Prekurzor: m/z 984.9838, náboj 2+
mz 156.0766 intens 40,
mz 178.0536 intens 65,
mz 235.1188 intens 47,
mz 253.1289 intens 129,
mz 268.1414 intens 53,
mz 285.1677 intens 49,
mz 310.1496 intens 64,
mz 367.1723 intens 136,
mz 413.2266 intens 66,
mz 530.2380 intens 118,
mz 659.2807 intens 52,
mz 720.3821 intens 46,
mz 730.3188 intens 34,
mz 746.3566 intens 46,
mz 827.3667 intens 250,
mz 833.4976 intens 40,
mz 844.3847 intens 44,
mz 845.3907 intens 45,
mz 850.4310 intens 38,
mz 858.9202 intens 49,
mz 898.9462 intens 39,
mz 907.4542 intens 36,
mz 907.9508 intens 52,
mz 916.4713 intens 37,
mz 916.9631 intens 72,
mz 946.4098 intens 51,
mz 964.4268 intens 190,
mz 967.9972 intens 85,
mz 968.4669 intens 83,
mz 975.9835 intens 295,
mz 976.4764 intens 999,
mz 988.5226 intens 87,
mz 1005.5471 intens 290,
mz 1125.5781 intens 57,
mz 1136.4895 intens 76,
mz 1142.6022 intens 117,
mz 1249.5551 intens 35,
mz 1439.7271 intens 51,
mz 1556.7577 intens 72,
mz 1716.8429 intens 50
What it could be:
1. QRQPPLLGDHPAEYGGPH, 99%
Mods: none
Elemental formula: C87H129N27O26
Calculated monoisotopic mass: 1967.9602 Da
Backbone bonds with an ion: 13 of 17
Taxon: Homo sapiens
Measured neutral mass: 1967.953 Da
Order taken from the database: Q1-R2, P4-L6, G8-D9
Peaks accounted for:
mz 156.0766 intens 40 = y(1)+,
mz 178.0536 intens 65 = none,
mz 235.1188 intens 47 = y(2)-H2O+,
mz 253.1289 intens 129 = y(2)+,
mz 268.1414 intens 53 = b(2)-NH3+,
mz 285.1677 intens 49 = b(2)+,
mz 310.1496 intens 64 = y(3)+,
mz 367.1723 intens 136 = y(4)+,
mz 413.2266 intens 66 = b(3)+,
mz 530.2380 intens 118 = y(5)+,
mz 659.2807 intens 52 = y(6)+,
mz 720.3821 intens 46 = b(13)++,
mz 730.3188 intens 34 = y(7)+,
mz 746.3566 intens 46 = none,
mz 827.3667 intens 250 = y(8)+,
mz 833.4976 intens 40 = b(7)+,
mz 844.3847 intens 44 = none,
mz 845.3907 intens 45 = none,
mz 850.4310 intens 38 = none,
mz 858.9202 intens 49 = b(16)++,
mz 898.9462 intens 39 = b(17)-NH3++,
mz 907.4542 intens 36 = b(17)++,
mz 907.9508 intens 52 = b(17)++ M+1,
mz 916.4713 intens 37 = none,
mz 916.9631 intens 72 = none,
mz 946.4098 intens 51 = y(9)-H2O+,
mz 964.4268 intens 190 = y(9)+,
mz 967.9972 intens 85 = none,
mz 968.4669 intens 83 = none,
mz 975.9835 intens 295 = precursor-H2O++,
mz 976.4764 intens 999 = precursor-NH3++,
mz 988.5226 intens 87 = b(9)-NH3+,
mz 1005.5471 intens 290 = b(9)+,
mz 1125.5781 intens 57 = b(10)-NH3+,
mz 1136.4895 intens 76 = y(11)+,
mz 1142.6022 intens 117 = b(10)+,
mz 1249.5551 intens 35 = y(12)+,
mz 1439.7271 intens 51 = b(13)+,
mz 1556.7577 intens 72 = y(15)+,
mz 1716.8429 intens 50 = b(16)+

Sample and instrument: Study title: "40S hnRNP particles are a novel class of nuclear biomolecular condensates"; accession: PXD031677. Biological source: Homo sapiens. Proteins were cut into peptides with trypsin.